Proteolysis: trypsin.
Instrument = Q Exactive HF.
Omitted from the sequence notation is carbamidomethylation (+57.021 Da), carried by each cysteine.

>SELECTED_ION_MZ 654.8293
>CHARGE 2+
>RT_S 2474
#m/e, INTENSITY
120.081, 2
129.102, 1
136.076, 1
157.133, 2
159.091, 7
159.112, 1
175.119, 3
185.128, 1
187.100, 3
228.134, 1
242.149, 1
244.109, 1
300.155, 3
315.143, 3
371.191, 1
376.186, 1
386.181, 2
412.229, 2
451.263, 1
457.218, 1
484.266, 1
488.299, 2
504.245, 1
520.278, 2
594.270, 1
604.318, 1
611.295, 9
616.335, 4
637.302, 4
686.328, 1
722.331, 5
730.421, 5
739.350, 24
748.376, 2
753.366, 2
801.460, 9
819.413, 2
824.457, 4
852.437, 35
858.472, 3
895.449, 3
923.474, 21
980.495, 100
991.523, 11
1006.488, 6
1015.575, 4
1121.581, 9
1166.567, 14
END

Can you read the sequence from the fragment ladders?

In neutral form, the 2+ precursor at m/z 654.8293 has a mass of 1307.644 Da.

y series, reading in from the C-terminus, initial value water plus a proton (19.018):
y1 175.119: +156.101 = R
y3 451.263: +276.144 = a gap (could be L/I + Y, in either order)
y4 611.295: +160.032 = C(+57.02)
y5 739.350: +128.055 = Q
y6 852.437: +113.087 = L/I
y7 923.474: +71.037 = A
y8 980.495: +57.021 = G
y9 1166.567: +186.072 = W
Spacing between the final y ion and MH+: 142.08 = possibly A + A

Series: b; read from: N-terminus; start: a proton (1.007):
b? 386.181: +385.174 = residues not identified by this step
b? 457.218: +71.037 = A

That gives {142.08}WGALQC{276.144}R; these steps do not settle the rest. Mass does not tell L from I, so L stands for either.

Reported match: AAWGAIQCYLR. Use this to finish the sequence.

The gap of 142.08 is AA, calculated 142.074.
The gap of 276.144 is YL, calculated 276.147.
Its calculated mass is 1307.644 Da, and the precursor gives 1307.644.

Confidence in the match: firm
Annotation: 136.08 immonium Y; 157.13 int AI-28; 159.09 immonium W; 175.12 y1; 185.13 int AI; 242.15 int IQ; 244.11 int WG; 315.14 int AWG; 386.18 b4; 451.26 y3; 457.22 b5; 594.27 y4-17; 611.30 y4; 722.33 y5-17; 739.35 y5; 852.44 y6; 923.47 y7; 980.50 y8; 1166.57 y9